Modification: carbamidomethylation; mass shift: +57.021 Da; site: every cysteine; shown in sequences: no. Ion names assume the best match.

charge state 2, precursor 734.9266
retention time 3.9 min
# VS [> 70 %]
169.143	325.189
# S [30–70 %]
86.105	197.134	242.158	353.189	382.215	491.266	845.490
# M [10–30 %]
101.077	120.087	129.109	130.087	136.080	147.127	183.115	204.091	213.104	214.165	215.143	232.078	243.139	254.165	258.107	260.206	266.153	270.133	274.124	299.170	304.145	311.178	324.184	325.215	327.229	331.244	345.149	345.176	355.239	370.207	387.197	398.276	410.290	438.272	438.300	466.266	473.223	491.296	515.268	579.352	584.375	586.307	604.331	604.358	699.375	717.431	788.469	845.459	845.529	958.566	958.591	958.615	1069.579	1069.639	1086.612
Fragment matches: y(2) +LK at 260.206 | y(3) +A at 331.244 | y(4) +C at 491.266 | y(5) +L at 604.358 | y(6) +I at 717.431 | y(7) +A at 788.469 | y(8) +G at 845.490 | y(9) +L at 958.566 | y(10) +Q at 1086.612 | y(1)-NH3 at 130.087 | y(10)-NH3 at 1069.579 | b(3)-H2O at 266.153
Plausible peptides:
  VSPVQLGAILCALK (0.99)
Modified residues: only the fixed ones; Matched intensity: 19%; Bonds covered: 9 of 13; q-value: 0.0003; From protein: Anthranilate phosphoribosyltransferase (trpD, P56737); Location: 31-44; Organism: Helicobacter pylori; Observed mass: 1467.839 Da; Order taken from the database: V1-V4, L13-K14

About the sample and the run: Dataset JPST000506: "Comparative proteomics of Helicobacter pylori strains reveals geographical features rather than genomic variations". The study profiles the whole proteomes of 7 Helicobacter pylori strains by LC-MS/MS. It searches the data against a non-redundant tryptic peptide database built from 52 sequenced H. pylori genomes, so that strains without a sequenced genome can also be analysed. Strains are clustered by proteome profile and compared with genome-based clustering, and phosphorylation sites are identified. Sample details: organism: Helicobacter pylori. The protease here was trypsin.